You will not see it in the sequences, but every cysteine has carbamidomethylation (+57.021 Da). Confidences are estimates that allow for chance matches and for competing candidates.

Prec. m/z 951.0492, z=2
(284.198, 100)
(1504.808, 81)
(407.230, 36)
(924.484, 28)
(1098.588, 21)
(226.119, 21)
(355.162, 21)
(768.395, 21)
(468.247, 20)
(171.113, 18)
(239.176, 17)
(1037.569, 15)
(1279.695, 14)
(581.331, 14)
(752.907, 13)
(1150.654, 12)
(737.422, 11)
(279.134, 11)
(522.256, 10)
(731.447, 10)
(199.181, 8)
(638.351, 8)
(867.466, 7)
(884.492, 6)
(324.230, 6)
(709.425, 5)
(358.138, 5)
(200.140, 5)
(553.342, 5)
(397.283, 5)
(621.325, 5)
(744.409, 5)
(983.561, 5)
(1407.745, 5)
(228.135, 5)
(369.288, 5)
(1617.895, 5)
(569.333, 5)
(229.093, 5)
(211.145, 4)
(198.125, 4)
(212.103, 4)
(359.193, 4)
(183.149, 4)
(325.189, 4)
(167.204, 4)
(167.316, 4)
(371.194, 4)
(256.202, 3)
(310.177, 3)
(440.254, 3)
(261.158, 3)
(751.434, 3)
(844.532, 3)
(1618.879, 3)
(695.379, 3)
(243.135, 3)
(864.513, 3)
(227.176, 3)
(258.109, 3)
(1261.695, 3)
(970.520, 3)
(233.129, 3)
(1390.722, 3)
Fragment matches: 310.18 y_2 | 407.23 y_3 | 522.26 y_4 | 621.33 y_5 | 768.40 y_6 | 867.47 y_7 | 924.48 y_8 | 1037.57 y_9 | 1150.65 y_10 | 1279.70 y_11 | 1407.75 y_12 | 1504.81 y_13 | 752.91 y_13++ | 1617.90 y_14 | 171.11 b_2 | 284.20 b_3 | 397.28 b_4 | 751.43 b_7 | 864.51 b_8 | 1261.70 y_11-H2O | 1390.72 y_12-NH3 | 695.38 y_12-H2O++ | 256.20 a_3 | 369.29 a_4 | 183.15 internal IP-CO | 198.13 internal PQ-CO | 199.18 internal LI-CO | 211.15 internal IP | 226.12 internal PQ | 227.18 internal LI | 243.14 internal EL | 258.11 internal QE | 324.23 internal IIP | 355.16 internal PQE | 371.19 internal QEL | 468.25 internal IPQE | 581.33 internal PQELL | 638.35 internal PQELLG
Leading candidate: GLIIPQELLGVFVDPYK (very strong, 99%)
PTMs: none; Elemental formula: C92H145N19O24; Monoisotopic mass: 1900.0710 Da; Bonds covered: 14 of 16; Precursor neutral mass: 1900.084 Da

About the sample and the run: Recorded for this sample: organism: Plasmodium falciparum; strain: NF54; extract: streptavidin pull-down of biotinylated proteins; method: nanoLC-MS/MS Orbitrap Exploris 480 DDA positive mode. Enzyme: trypsin. Note that fragmentation was by HCD.